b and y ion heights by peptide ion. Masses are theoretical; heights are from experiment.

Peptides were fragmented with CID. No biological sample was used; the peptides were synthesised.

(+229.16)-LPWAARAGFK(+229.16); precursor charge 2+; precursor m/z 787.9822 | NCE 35
343.254 / 34.0% = b1
376.276 / 7.0% = y1
462.784 / 1.0% = b6 2+
523.344 / 2.0% = y2
526.814 / 1.0% = b8 2+
580.366 / 4.0% = y3
600.348 / 2.0% = b9 2+
616.859 / 38.0% = y9 2+
626.386 / 3.0% = b3
651.403 / 7.0% = y4
697.423 / 4.0% = b4
768.461 / 3.0% = b5
807.504 / 3.0% = y5
878.541 / 5.0% = y6
924.562 / 5.0% = b6
949.578 / 4.0% = y7
995.599 / 1.0% = b7
1052.620 / 1.0% = b8
1135.657 / 4.0% = y8
1199.689 / 5.0% = b9
1232.710 / 100.0% = y9

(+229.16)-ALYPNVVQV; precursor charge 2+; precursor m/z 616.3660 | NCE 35
246.145 / 27.8% = y2
345.213 / 14.8% = y3
414.291 / 5.6% = b2
444.282 / 90.7% = y4
558.325 / 72.2% = y5
577.355 / 31.5% = b3
655.377 / 18.5% = y6
788.450 / 11.1% = b5
818.441 / 3.7% = y7
887.519 / 85.2% = b6
986.587 / 100.0% = b7

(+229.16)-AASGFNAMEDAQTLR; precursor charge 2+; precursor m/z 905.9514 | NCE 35
288.203 / 1.0% = y2
301.207 / 12.0% = b1
372.244 / 16.0% = b2
389.251 / 3.0% = y3
416.712 / 1.0% = y7 2+
459.276 / 11.0% = b3
516.298 / 10.0% = b4
517.309 / 7.0% = y4
588.346 / 100.0% = y5
648.306 / 1.0% = y11 2+
663.366 / 11.0% = b5
703.373 / 17.0% = y6
777.409 / 14.0% = b6
832.416 / 7.0% = y7
848.446 / 15.0% = b7
963.456 / 7.0% = y8
979.487 / 9.0% = b8
1034.494 / 7.0% = y9
1108.529 / 10.0% = b9
1148.536 / 6.0% = y10
1223.556 / 41.0% = b10
1294.594 / 4.0% = b11
1295.605 / 11.0% = y11
1352.626 / 4.0% = y12
1422.652 / 4.0% = b12
1439.658 / 5.0% = y13
1510.695 / 4.0% = y14
1636.784 / 3.0% = b14

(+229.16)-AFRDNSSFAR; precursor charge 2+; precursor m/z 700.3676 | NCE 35
246.156 / 2.1% = y2
301.207 / 5.4% = b1
393.224 / 3.2% = y3
417.227 / 2.1% = b5 2+
448.276 / 5.4% = b2
460.743 / 2.1% = b6 2+
480.257 / 7.5% = y4
504.259 / 2.1% = b7 2+
550.268 / 8.6% = y9 2+
567.289 / 9.7% = y5
577.793 / 5.4% = b8 2+
604.377 / 24.7% = b3
613.312 / 28.0% = b9 2+
681.331 / 100.0% = y6
719.404 / 72.0% = b4
796.358 / 26.9% = y7
833.447 / 5.4% = b5
920.479 / 4.3% = b6
952.460 / 1.1% = y8
1007.511 / 2.1% = b7
1099.528 / 1.1% = y9
1154.579 / 6.5% = b8
1225.616 / 32.3% = b9

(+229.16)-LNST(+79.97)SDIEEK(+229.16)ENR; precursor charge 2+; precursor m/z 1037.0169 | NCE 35
343.254 / 10.0% = b1
418.204 / 5.0% = y3
457.297 / 22.0% = b2
517.277 / 3.0% = y6 2+
544.329 / 10.0% = b3
573.819 / 5.0% = y7 2+
631.333 / 4.0% = y8 2+
674.849 / 10.0% = y9 2+
725.343 / 2.0% = b4
765.356 / 3.0% = y10 2+
775.462 / 55.0% = y4
812.375 / 2.0% = b5
828.418 / 3.0% = b10 2+
865.893 / 14.0% = y12 2+
892.940 / 6.0% = b11 2+
904.505 / 39.0% = y5
927.402 / 54.0% = b6
949.961 / 25.0% = b12 2+
1040.486 / 3.0% = b7
1146.632 / 100.0% = y7
1169.529 / 19.0% = b8
1261.659 / 19.0% = y8
1298.571 / 26.0% = b9
1348.691 / 64.0% = y9
1529.705 / 2.0% = y10
1616.737 / 9.0% = y11
1730.780 / 1.0% = y12
1784.872 / 6.0% = b11
1898.915 / 4.0% = b12